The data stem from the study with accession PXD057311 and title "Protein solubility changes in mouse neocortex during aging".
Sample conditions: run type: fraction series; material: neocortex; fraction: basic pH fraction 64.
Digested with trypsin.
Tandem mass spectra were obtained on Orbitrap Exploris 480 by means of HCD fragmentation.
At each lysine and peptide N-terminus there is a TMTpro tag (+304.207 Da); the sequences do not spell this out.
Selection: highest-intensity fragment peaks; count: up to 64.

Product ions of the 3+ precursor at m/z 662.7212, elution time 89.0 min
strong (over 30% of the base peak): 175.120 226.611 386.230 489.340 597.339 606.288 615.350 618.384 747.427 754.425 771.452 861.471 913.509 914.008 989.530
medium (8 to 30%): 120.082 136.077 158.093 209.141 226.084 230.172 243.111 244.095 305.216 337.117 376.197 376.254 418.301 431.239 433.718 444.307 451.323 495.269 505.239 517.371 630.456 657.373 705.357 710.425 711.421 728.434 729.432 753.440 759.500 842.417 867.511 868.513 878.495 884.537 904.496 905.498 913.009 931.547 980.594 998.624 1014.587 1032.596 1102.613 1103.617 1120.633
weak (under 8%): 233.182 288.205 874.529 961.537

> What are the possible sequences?
ALEENQLIPTELRR (99%)

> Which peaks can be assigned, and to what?
y1 at 175.120 | y3 at 444.307 | y6 at 771.452 | y6^2+ at 386.230 | y7 at 884.537 | b1 at 376.254 | b2 at 489.340 | b3 at 618.384 | b4 at 747.427 | b5 at 861.471 | b6 at 989.530 | b7 at 1102.613 | y1-NH3 at 158.093 | y5-NH3 at 657.373 | y6-H2O at 753.440 | y6-NH3 at 754.425 | y7-NH3 at 867.511 | y8-NH3 at 980.594 | a6 at 961.537 | int(EN-H2O) at 226.084 | int(NQ) at 243.111 | int(EN) at 244.095 | int(PTELR) at 597.339 | tag ion at 305.216 | b7 M+1 at 1103.617